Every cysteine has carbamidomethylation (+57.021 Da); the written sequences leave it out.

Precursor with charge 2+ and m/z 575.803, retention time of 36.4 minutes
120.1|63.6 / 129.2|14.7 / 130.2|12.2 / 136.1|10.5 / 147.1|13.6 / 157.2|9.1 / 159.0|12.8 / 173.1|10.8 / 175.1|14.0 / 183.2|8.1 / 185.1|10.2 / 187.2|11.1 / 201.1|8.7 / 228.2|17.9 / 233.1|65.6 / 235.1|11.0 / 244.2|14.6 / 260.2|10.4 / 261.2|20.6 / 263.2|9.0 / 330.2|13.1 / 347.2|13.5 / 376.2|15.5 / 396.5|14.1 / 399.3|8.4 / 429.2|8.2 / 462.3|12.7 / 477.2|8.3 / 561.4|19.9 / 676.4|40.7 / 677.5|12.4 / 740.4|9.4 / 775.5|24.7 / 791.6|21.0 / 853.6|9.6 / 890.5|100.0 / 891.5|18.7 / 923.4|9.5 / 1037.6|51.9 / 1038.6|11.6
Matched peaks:
- 147.1: y(1)
- 260.2: y(2)
- 347.2: y(3)
- 462.3: y(4)
- 561.4: y(5)
- 676.4: y(6)
- 775.5: y(7)
- 890.5: y(8)
- 1037.6: y(9)
- 261.2: b(2)
- 376.2: b(3)
- 891.5: b(8)
- 129.2: y(1)-H2O
- 330.2: y(3)-NH3
- 244.2: b(2)-NH3
- 233.1: a(2)
- 120.1: imm F
- 677.5: y(6) 13C
- 1038.6: y(9) 13C
Suggested sequence: IFDVDVDSIK [99%]
Calculated monoisotopic mass: 1149.5918 Da | Bond coverage: 9 of 9 | Order not shown by the fragments: none

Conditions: Taxonomy: Buchnera aphidicola str. APS (Acyrthosiphon pisum). Sample details: strain: APS (symbiont of Acyrthosiphon pisum); material: Buchnera cells isolated from pea aphids; host: Acyrthosiphon pisum line LSR1, 4th instar. Peptides were produced with trypsin as the protease. Mass spectrometer used: Orbitrap Fusion. Low-resolution MS/MS; allow 0.5 m/z on fragment masses.